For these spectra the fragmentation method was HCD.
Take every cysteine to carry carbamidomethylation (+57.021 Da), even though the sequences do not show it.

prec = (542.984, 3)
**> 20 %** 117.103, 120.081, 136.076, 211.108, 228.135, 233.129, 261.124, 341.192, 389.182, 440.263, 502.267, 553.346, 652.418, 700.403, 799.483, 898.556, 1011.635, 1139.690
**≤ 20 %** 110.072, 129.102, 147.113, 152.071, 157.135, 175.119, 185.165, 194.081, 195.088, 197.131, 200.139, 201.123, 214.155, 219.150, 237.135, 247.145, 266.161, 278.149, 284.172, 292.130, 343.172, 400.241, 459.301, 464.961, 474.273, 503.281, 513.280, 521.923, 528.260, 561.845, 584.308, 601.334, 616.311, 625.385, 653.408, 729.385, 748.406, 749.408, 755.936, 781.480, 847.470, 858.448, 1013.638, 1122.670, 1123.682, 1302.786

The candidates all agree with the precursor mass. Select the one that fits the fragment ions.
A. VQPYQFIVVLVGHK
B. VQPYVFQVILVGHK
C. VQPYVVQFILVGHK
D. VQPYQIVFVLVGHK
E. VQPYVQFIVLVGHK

Best fit: D

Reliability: 0.99
Peak annotations:
imm(H)	110.072
imm(F)	120.081
y1-H2O+	129.102
imm(Y)	136.076
y1+	147.113
int(GH)	195.088
a2+	200.139
b2-NH3+	211.108
int(VF-CO)	219.150
b2+	228.135
int(PY-CO)	233.129
int(VF)	247.145
int(PY)	261.124
y2-H2O+	266.161
y2+	284.172
int(YQ)	292.130
y3+	341.192
int(QPY)	389.182
y7++	400.241
y4+	440.263
int(IVFV)	459.301
int(PYQI)	502.267
y5+	553.346
y10-NH3++	561.845
int(PYQIV)	601.334
b5+	616.311
y6+	652.418
y12++	700.403
b6+	729.385
int(PYQIVF)	748.406
y13-NH3++	755.936
y7+	799.483
y8+	898.556
y9+	1011.635
y10-NH3+	1122.670
y10-NH3+ M+1	1123.682
y10+	1139.690